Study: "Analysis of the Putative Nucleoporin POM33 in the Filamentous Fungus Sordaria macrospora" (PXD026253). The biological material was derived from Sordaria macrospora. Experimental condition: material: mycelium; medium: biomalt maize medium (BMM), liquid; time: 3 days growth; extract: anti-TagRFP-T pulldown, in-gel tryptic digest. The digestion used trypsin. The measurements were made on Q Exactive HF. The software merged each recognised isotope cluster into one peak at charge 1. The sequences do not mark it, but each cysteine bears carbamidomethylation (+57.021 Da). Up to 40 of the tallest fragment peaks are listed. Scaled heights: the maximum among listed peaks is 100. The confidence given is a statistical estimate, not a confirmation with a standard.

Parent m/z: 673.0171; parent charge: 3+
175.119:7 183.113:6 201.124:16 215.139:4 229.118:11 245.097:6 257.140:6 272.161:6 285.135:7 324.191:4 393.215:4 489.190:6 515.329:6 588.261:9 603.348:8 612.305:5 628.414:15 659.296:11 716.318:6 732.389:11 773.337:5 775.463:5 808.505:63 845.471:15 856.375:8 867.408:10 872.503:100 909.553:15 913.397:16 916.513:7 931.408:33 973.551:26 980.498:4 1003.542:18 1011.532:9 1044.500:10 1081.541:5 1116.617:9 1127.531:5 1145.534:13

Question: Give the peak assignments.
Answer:
175.119 y1 +R
515.329 y4 +QVI
628.414 y5 +L
872.503 y7 +PM(+15.99)
973.551 y8 +T
285.135 b2 +HF
489.190 b4 +GM(+15.99)
245.097 b4^2+
588.261 b5 +V
659.296 b6 +A
716.318 b7 +G
773.337 b8 +G
931.408 b10 +TG
1044.500 b11 +I
1145.534 b12 +T
808.505 y7-64
909.553 y8-64
856.375 b9-18
867.408 b10-64
913.397 b10-18
980.498 b11-64
1081.541 b12-64
1127.531 b12-18
257.140 a2
215.139 internal IT
272.161 internal TGI

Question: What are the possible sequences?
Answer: HFGM(+15.99)VAGGTGITPM(+15.99)LQVIR
Chance of being right: 99%
Runners-up: none in contention

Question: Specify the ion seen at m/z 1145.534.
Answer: It is b12 at m/z 1145.534: the first 12 residues (HFGMVAGGTGIT), charge 1+.

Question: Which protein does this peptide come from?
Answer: NADH-cytochrome b5 reductase (SMACR_08879, A0A8S9A0G8), residues 175 to 193.

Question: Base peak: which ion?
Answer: The ion observed at m/z 872.503 is y7. It represents the last 7 residues (PMLQVIR), charge 1+.

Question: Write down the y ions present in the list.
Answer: y1, y4, y5, y7 and y8.